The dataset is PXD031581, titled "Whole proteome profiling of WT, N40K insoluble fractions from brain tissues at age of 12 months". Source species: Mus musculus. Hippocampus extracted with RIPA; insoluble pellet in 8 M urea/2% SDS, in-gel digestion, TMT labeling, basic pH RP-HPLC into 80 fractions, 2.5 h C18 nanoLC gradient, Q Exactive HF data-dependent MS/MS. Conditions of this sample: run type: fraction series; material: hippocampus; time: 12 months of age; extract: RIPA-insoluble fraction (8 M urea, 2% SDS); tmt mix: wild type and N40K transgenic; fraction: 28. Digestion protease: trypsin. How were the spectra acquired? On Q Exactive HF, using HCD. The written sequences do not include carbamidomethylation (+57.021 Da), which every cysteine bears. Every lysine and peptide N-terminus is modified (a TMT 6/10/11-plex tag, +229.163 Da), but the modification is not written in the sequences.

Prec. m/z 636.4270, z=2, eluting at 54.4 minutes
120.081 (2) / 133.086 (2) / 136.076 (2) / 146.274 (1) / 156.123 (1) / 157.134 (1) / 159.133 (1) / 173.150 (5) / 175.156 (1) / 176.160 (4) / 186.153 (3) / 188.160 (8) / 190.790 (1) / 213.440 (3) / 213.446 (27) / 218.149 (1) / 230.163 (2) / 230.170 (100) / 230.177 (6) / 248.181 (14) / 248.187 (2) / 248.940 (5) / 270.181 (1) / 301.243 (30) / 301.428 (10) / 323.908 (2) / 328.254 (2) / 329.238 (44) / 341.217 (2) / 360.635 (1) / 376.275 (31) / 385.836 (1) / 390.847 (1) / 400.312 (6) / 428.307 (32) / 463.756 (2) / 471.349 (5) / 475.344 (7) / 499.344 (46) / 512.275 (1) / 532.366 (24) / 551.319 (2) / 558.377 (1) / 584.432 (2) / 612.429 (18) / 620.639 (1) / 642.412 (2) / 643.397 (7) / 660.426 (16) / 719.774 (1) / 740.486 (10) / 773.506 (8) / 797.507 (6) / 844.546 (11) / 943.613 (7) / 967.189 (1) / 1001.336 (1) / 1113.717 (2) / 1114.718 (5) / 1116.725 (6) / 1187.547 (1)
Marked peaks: y1 = 376.275, y2 = 475.344, y3 = 532.366, y4 = 660.426, y5 = 773.506, y6 = 844.546, y7 = 943.613, b1 = 329.238, b2 = 428.307, b3 = 499.344, b4 = 612.429, b5 = 740.486, b6 = 797.507, y4-H2O = 642.412, y4-NH3 = 643.397, a1 = 301.243, a2 = 400.312, a3 = 471.349, a4 = 584.432, intact tag = 230.170
Top candidate: VVAIQGVK
Posterior probability: 0.99
Mods: only the fixed ones; Molecular formula: C53[13C]8H108N12[15N]2O14; Monoisotopic mass: 1270.8379 Da; Intensity explained: 75%; Neutral mass: 1270.839 Da; Residues whose order the peaks leave open: none